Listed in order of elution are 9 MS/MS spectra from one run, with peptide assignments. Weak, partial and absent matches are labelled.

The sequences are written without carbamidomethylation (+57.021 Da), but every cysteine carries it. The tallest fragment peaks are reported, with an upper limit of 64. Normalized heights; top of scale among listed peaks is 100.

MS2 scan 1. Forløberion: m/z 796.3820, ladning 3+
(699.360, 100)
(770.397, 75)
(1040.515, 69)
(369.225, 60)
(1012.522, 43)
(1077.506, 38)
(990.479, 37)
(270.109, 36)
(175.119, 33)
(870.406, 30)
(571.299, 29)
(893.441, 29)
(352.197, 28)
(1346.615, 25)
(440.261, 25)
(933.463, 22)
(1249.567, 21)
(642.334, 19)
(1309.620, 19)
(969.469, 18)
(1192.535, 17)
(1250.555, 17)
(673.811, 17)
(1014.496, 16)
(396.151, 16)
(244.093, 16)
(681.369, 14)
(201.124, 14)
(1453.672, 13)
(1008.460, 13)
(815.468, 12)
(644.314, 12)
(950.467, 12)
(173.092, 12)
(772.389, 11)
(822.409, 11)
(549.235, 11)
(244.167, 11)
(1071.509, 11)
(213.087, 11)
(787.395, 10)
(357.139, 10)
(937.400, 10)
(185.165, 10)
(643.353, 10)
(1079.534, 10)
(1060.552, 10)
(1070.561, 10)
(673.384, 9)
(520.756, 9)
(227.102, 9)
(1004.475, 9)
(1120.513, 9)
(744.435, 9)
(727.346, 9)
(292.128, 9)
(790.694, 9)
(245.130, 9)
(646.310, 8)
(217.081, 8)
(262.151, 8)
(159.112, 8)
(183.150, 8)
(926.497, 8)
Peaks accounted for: y7+ (699.360) | y8+ (770.397) | b9+ (1040.515) | y3+ (369.225) | a9+ (1012.522) | y11+ (1077.506) | y10+ (990.479) | PGD internal (270.109) | y1+ (175.119) | b7+ (870.406) | y5+ (571.299) | y3-NH3+ (352.197) | y14+ (1346.615) | y4+ (440.261) | y9+ (933.463) | y13+ (1249.567) | y6+ (642.334) | b12+ (1309.620) | b8+ (969.469) | y12+ (1192.535) | y14++ (673.811) | DQ internal (244.093) | b14+ (1453.672) | b5+ (644.314) | y21++ (1071.509) | PD internal (213.087) | PGDS internal (357.139) | b9++ (520.756) | PE internal (227.102) | b14++ (727.346) | GYA internal (292.128) | b2+ (245.130) | b12-H2O++ (646.310)
Best match: FPDQRPEVAPGDSGYAGAMAPPR via the M+1 peak
Confidence: almost certain

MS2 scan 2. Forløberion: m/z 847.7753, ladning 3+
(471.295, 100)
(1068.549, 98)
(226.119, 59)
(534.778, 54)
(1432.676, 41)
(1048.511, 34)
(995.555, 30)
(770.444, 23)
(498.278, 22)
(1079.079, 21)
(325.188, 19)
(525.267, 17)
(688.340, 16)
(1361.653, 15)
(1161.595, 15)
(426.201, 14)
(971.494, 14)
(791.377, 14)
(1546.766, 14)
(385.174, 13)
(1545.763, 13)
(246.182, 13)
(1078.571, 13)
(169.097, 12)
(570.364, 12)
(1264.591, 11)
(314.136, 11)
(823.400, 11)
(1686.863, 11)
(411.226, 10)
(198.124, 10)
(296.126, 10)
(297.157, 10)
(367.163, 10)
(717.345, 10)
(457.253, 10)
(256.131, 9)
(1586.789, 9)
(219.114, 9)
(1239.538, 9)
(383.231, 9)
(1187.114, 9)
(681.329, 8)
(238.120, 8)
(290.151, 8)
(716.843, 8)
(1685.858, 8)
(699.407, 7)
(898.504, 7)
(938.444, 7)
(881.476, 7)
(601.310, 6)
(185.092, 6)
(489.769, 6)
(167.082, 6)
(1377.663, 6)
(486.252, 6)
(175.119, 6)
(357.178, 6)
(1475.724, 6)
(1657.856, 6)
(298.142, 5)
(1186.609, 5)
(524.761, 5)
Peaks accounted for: y4+ (471.295) | b13+ (1432.676) | y9+ (995.555) | y7+ (770.444) | y9++ (498.278) | y19++ iso1 (1079.079) | VPQ internal (325.188) | PQAEV internal (525.267) | PQAE internal (426.201) | b14+ iso1 (1546.766) | b4+ (385.174) | b14+ (1545.763) | y2+ (246.182) | y19++ (1078.571) | b2+ (169.097) | y5+ (570.364) | PSE internal (314.136) | PSE-H2O internal (296.126) | PQA internal (297.157) | b4-H2O+ (367.163) | b13++ iso1 (717.345) | b3+ (256.131) | y21++ iso1 (1187.114) | b3-H2O+ (238.120) | b13++ (716.843) | y6+ (699.407) | y8+ (898.504) | y8-NH3+ (881.476) | y9-NH3++ (489.769) | a4+ (357.178) | y21++ (1186.609)
Best match: APSEPQPRPEEVDLPQAEVPQVK via the M+1 peak
Confidence: almost certain

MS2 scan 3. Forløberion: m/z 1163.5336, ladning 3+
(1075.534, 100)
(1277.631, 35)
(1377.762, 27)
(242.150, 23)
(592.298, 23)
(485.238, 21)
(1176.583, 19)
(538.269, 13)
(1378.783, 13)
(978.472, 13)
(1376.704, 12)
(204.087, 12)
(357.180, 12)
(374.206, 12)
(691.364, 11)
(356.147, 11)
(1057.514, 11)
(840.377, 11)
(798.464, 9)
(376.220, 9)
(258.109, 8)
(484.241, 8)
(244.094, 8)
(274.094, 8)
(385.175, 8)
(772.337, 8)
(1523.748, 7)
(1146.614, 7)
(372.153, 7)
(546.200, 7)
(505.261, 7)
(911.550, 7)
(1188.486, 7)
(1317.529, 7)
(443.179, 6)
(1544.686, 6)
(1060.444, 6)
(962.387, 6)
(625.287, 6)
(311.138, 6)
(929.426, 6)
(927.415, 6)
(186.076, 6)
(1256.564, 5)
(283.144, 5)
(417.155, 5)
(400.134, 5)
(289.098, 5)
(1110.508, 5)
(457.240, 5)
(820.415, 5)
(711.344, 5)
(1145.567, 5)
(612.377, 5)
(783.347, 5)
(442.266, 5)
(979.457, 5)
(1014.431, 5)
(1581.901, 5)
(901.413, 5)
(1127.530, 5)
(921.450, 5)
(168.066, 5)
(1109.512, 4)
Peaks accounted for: y10+ (1075.534) | y12+ (1277.631) | b2+ (242.150) | y5+ (592.298) | b4+ (485.238) | y11+ (1176.583) | y10++ (538.269) | y9+ (978.472) | y13+ (1376.704) | b3+ (357.180) | y6+ (691.364) | PEE internal (356.147) | y10-H2O+ (1057.514) | b7+ (840.377) | y3+ (376.220) | QE internal (258.109) | PGTEV internal (484.241) | QD internal (244.094) | PGTE internal (385.175) | y14+ (1523.748) | QDQ internal (372.153) | ECQQ internal (546.200) | y4+ (505.261) | PEES internal (443.179) | b13+ (1544.686) | YF internal (311.138) | b8+ (927.415) | b11+ (1256.564) | YF-CO internal (283.144) | CQQ internal (417.155) | CQ internal (289.098) | b10-NH3+ (1110.508) | a4+ (457.240) | y7+ (820.415) | b6+ (711.344) | b9+ (1014.431) | b10+ (1127.530) | y8+ (921.450) | b10-H2O+ (1109.512)
Best match: IQDQPEESSLECQQEYFVTTPGTEVSETQK via the M+1 peak
Confidence: almost certain

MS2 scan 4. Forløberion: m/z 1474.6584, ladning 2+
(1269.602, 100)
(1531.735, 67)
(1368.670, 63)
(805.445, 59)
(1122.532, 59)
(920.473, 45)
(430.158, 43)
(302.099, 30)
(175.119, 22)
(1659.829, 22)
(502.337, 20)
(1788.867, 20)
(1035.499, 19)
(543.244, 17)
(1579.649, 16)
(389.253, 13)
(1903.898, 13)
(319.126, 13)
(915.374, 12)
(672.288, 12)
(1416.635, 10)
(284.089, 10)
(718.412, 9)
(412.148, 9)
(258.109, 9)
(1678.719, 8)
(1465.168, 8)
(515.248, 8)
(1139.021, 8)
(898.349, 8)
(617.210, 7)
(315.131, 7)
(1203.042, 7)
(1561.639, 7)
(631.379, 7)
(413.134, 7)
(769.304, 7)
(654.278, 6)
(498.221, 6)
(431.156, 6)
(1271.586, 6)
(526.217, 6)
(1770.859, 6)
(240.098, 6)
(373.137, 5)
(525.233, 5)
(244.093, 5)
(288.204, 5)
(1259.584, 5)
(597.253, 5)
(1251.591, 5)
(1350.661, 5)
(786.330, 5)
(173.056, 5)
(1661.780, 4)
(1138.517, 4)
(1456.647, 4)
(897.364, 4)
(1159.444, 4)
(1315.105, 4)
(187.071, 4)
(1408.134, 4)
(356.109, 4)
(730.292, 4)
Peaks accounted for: y11+ (1269.602) | y13+ (1531.735) | y12+ (1368.670) | y7+ (805.445) | y10+ (1122.532) | y8+ (920.473) | b4+ (430.158) | b3+ (302.099) | y1+ (175.119) | y14+ (1659.829) | y4+ (502.337) | y15+ (1788.867) | y9+ (1035.499) | b5+ (543.244) | b13+ (1579.649) | y3+ (389.253) | y16+ (1903.898) | b8+ (915.374) | b6+ (672.288) | y24++ (1416.635) | b3-H2O+ (284.089) | y6+ (718.412) | b4-H2O+ (412.148) | EQ internal (258.109) | b14+ (1678.719) | a5+ (515.248) | y19++ iso1 (1139.021) | b8-NH3+ (898.349) | GEQ internal (315.131) | y20++ (1203.042) | b13-H2O+ (1561.639) | y5+ (631.379) | b4-NH3+ (413.134) | b7-NH3+ (769.304) | b6-H2O+ (654.278) | b5-NH3+ (526.217) | y15-H2O+ (1770.859) | EQ-H2O internal (240.098) | ENE internal (373.137) | b5-H2O+ (525.233) | EN internal (244.093) | y2+ (288.204) | y21++ (1259.584) | y11-H2O+ (1251.591) | y12-H2O+ (1350.661) | b7+ (786.330) | b2+ (173.056) | y19++ (1138.517) | b8-H2O+ (897.364) | b10+ (1159.444) | y22-NH3++ (1315.105) | GE internal (187.071) | y24-NH3++ (1408.134)
Best match: DGEQIENEEDEKYVFSDDSSELTIR via the M+1 peak
Confidence: almost certain

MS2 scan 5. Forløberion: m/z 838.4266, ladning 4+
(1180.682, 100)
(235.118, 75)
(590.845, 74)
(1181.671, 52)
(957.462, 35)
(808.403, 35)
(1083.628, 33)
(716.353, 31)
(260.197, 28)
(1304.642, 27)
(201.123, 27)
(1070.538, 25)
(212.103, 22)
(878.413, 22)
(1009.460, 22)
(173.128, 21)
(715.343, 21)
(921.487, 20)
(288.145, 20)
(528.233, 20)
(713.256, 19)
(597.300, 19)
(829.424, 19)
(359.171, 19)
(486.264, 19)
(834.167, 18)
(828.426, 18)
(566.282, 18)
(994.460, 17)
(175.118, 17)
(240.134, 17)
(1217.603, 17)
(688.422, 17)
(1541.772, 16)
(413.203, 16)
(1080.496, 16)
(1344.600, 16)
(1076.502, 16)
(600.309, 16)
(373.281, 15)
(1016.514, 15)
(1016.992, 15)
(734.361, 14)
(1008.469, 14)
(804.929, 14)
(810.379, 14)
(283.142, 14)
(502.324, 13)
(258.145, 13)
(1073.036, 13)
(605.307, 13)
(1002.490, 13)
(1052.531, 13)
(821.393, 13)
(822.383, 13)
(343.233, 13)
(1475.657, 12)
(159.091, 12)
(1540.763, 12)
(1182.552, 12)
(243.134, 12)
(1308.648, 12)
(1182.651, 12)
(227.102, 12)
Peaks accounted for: y10+ (1180.682) | b2+ (235.118) | y10++ (590.845) | y9+ (1083.628) | b7-H2O+ (716.353) | y2+ (260.197) | b3-H2O+ (288.145) | PAENGK internal (597.300) | b7-NH3++ (359.171) | PPEIE internal (566.282) | b19-H2O++ (1076.502) | y3+ (373.281) | b7+ (734.361) | y14++ (804.929) | y4+ (502.324) | y18++ (1073.036) | b21++ (1182.552)
Best match: HPAENGKPNFLNCYVSGFHPPEIEIELLK via the M+1 peak
Confidence: highly likely

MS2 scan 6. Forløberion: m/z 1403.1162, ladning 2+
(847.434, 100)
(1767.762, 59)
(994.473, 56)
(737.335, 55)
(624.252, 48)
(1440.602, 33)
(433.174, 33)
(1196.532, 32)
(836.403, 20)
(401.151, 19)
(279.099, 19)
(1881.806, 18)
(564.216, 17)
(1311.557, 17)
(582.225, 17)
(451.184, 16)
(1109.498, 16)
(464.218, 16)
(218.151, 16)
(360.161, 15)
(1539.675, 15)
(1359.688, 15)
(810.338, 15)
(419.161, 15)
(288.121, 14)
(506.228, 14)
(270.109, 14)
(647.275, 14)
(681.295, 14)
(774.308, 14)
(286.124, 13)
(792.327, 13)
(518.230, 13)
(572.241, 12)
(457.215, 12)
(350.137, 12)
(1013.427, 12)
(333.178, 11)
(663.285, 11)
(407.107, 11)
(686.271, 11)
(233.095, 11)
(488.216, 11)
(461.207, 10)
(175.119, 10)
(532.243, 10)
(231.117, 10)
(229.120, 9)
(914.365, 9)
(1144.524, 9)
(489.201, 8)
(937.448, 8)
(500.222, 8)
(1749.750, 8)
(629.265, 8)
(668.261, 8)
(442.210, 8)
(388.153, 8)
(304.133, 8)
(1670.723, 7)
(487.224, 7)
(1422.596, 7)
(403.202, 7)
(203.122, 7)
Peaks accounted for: y16+ (1767.762) | y9+ (994.473) | y6+ (737.335) | y5+ (624.252) | y13+ (1440.602) | b4-H2O+ (433.174) | y11+ (1196.532) | y7+ (836.403) | b2+ (279.099) | y17+ (1881.806) | b5-H2O+ (564.216) | y12+ (1311.557) | b5+ (582.225) | b4+ (451.184) | y10+ (1109.498) | y4+ (464.218) | y2+ (218.151) | MVE internal (360.161) | y14+ (1539.675) | b7+ (810.338) | DATM internal (419.161) | DAT internal (288.121) | DAT-H2O internal (270.109) | y12-H2O++ (647.275) | b6+ (681.295) | ATM-H2O internal (286.124) | b7-H2O+ (792.327) | PMVED internal (572.241) | PMVE internal (457.215) | b3+ (350.137) | y3+ (333.178) | b6-H2O+ (663.285) | CMD internal (407.107) | TM internal (233.095) | TMVE internal (461.207) | MV internal (231.117) | VE internal (229.120) | y8+ (937.448) | y16-H2O+ (1749.750) | NPMV internal (442.210) | ATM internal (304.133) | y15+ (1670.723) | y13-H2O+ (1422.596) | ATMV internal (403.202) | MV-CO internal (203.122)
Best match: YDATMVEINPMVEDSDGTVLCMDAK via the M+1 peak
Confidence: almost certain

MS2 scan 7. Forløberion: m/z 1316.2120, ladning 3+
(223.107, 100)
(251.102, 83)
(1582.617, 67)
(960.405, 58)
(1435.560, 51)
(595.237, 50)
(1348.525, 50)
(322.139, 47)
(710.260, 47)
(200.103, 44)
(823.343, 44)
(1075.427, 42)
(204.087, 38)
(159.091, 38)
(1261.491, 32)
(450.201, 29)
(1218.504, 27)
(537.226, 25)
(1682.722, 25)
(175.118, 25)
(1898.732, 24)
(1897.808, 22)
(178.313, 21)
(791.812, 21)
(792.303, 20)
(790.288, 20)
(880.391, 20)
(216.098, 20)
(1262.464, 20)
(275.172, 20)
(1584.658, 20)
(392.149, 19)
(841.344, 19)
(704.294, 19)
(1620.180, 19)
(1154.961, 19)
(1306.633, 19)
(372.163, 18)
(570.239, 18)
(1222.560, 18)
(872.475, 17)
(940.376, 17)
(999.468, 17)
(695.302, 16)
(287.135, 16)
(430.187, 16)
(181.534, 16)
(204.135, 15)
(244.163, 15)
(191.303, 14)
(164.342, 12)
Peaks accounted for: a2+ (223.107) | b2+ (251.102) | y14+ (1582.617) | y8+ (960.405) | y13+ (1435.560) | y5+ (595.237) | y12+ (1348.525) | b3+ (322.139) | y6+ (710.260) | AQ internal (200.103) | y7+ (823.343) | y9+ (1075.427) | Imm-W (159.091) | y11+ (1261.491) | b4+ (450.201) | b5+ (537.226) | y14++ (791.812) | QS internal (216.098) | y3+ (275.172) | y15++ (841.344) | b7-H2O+ (704.294) | y17-H2O++ (940.376) | AQS internal (287.135) | GWW internal (430.187) | y2+ (204.135)
Best match: SYAQSQGWWTAEDEFNFSEVFSSADDHLDCCAGK via the M+2 peak
Confidence: more likely than not
Could also be: SYAQSQGWWTAEDEFN(deam)FSEVFSSADDHLDCCAGK via the M+1 peak [less likely]
Deamidation and a 13C precursor both add about 1 Da.

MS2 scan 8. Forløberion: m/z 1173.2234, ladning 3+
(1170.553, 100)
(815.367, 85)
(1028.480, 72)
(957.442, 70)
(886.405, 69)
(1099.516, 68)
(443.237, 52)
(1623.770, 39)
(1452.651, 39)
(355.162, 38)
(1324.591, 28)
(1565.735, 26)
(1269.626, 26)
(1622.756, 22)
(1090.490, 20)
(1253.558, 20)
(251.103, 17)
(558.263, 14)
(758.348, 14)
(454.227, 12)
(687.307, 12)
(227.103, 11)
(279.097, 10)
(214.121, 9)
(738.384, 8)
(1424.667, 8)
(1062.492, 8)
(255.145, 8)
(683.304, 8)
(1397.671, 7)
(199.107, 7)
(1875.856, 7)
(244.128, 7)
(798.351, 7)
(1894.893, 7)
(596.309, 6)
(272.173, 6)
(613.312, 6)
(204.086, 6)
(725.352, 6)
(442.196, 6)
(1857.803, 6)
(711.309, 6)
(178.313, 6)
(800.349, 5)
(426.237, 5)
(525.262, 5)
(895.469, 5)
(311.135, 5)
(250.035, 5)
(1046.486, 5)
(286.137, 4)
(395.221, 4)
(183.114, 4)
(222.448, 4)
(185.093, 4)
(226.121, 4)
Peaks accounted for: y14+ (1170.553) | y9+ (815.367) | y12+ (1028.480) | y11+ (957.442) | y10+ (886.405) | y13+ (1099.516) | y5+ (443.237) | y18+ (1623.770) | b12+ (1452.651) | PEQ internal (355.162) | b11+ (1324.591) | b13+ (1565.735) | y15+ (1269.626) | b14+ (1622.756) | b9+ (1090.490) | b10+ (1253.558) | a2+ (251.103) | y6+ (558.263) | y8+ (758.348) | y7+ (687.307) | PE internal (227.103) | b2+ (279.097) | AAA internal (214.121) | a9+ (1062.492) | y2-NH3+ (255.145) | a6+ (683.304) | y16+ (1397.671) | PE-CO internal (199.107) | b17-H2O+ (1875.856) | y21+ (1894.893) | PEQVAA internal (596.309) | y2+ (272.173) | SPEQ internal (442.196) | b6+ (711.309) | PS internal (185.093)
Best match: DYLGDFIEHYAQLGPSSPEQVAAAAAGAEDGGGPR via the M+1 peak
Confidence: almost certain

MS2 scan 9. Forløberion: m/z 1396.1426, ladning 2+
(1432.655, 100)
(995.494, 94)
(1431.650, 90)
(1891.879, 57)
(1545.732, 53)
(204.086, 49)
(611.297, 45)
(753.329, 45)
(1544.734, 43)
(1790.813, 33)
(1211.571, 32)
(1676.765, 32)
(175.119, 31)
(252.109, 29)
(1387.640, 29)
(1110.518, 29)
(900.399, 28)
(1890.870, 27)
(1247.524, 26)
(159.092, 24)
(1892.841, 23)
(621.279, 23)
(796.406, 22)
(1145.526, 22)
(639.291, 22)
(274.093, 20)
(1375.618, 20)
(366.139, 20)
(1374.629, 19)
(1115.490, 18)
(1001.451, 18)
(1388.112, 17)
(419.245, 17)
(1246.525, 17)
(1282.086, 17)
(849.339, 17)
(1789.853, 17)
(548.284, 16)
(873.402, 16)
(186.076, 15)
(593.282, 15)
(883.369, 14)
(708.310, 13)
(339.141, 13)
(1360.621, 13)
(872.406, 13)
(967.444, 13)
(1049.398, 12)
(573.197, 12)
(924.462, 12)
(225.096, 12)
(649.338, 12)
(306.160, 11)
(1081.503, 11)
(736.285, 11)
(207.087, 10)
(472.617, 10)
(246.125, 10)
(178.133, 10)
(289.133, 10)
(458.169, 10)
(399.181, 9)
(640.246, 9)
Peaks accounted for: y12+ iso1 (1432.655) | y8+ (995.494) | y12+ (1431.650) | y16+ iso1 (1891.879) | y13+ iso1 (1545.732) | a5+ (611.297) | b6+ (753.329) | y13+ (1544.734) | y10+ (1211.571) | y1+ (175.119) | HN internal (252.109) | y9+ (1110.518) | b7+ (900.399) | y16+ (1890.870) | b10+ iso1 (1247.524) | Imm-W (159.092) | b5-H2O+ (621.279) | y6+ (796.406) | b5+ (639.291) | y11+ (1374.629) | b9+ (1115.490) | b8+ (1001.451) | y3+ (419.245) | b10+ (1246.525) | y15+ (1789.853) | y4+ (548.284) | a7+ iso1 (873.402) | b7-NH3+ (883.369) | SHN internal (339.141) | a7+ (872.406) | y7+ (924.462) | SH internal (225.096) | y5+ (649.338) | y2+ (306.160) | SH-H2O internal (207.087) | y2-NH3+ (289.133)
Best match: LDWSHNFTNMLGYTDAQFTELMR via the M+1 peak
Confidence: almost certain

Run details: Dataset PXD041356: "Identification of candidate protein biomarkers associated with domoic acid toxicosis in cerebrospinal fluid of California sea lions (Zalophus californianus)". The sample originates from Zalophus californianus. Experimental condition: material: cerebrospinal fluid; setting: stranded animals in rehabilitation, collected post-mortem. The proteins had been digested by trypsin. Acquired on Orbitrap Fusion Lumos.